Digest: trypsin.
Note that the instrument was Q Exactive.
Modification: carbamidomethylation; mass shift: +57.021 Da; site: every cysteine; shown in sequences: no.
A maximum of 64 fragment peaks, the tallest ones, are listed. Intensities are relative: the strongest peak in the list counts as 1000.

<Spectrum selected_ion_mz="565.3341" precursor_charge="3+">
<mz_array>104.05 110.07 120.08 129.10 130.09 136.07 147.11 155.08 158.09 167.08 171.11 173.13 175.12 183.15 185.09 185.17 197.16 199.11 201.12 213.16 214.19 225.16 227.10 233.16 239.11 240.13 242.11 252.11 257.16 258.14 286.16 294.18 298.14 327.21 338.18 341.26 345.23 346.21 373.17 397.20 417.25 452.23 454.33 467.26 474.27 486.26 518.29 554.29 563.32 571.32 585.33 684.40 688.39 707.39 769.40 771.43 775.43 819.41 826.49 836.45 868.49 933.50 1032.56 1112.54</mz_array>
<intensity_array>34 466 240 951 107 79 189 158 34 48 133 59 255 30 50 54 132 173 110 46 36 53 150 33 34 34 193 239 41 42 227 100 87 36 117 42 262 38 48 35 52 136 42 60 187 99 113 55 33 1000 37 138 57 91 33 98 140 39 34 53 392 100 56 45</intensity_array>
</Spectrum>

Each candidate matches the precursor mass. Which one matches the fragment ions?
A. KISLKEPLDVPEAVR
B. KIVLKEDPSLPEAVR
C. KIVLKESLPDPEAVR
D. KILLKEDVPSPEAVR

Answer: B (KIVLKEDPSLPEAVR). Matched b and y ions per candidate: 5 for A, 12 for B, 8 for C and 5 for D.

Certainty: confident
Ions assigned: 158.09 y1-NH3, 175.12 y1, 214.19 a2, 225.16 b2-NH3, 257.16 y2-NH3, 286.16 y5^2+, 298.14 PEA internal, 341.26 b3, 345.23 y3, 373.17 KED internal, 397.20 PEAV internal, 454.33 b4, 474.27 y4, 486.26 LKED internal, 554.29 y5-NH3, 571.32 y5, 684.40 y6, 771.43 y7, 826.49 b7, 868.49 y8, 1112.54 y10